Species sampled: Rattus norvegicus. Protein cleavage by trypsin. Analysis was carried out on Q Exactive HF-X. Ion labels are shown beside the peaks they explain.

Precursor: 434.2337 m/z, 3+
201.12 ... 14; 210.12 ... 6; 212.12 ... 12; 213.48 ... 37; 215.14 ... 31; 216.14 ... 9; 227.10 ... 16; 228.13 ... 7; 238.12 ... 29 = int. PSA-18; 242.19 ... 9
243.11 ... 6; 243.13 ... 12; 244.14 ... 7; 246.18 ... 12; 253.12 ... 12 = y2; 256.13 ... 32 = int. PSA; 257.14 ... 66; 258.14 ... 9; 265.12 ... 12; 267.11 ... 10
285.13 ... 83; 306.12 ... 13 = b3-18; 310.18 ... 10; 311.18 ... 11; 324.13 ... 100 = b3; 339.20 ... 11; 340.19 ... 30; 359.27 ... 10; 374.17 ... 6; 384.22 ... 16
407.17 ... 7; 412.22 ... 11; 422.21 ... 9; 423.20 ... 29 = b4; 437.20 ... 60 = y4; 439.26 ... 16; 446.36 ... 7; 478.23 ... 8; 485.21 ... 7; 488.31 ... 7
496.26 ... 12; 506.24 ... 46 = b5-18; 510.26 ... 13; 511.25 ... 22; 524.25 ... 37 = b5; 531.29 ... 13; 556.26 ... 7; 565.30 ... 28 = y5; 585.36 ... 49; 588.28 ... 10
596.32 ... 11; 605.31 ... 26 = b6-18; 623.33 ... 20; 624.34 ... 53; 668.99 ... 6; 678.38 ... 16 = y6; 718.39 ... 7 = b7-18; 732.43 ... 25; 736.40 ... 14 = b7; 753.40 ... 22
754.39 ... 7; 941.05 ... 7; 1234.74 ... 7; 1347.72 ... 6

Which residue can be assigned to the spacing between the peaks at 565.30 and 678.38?
They sit 113.08 apart, and that matches leucine or isoleucine (L/I) (residue mass 113.08).

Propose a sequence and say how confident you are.
GHEVTVLKPSAY 99%

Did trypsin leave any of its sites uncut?
No site was missed.

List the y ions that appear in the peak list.
y2, y4, y5 and y6.

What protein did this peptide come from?
UDP-glucuronosyltransferase 2B17 (Ugt2b17, P08542), residues 50 to 61; the same sequence is also encoded elsewhere (other genes: 7).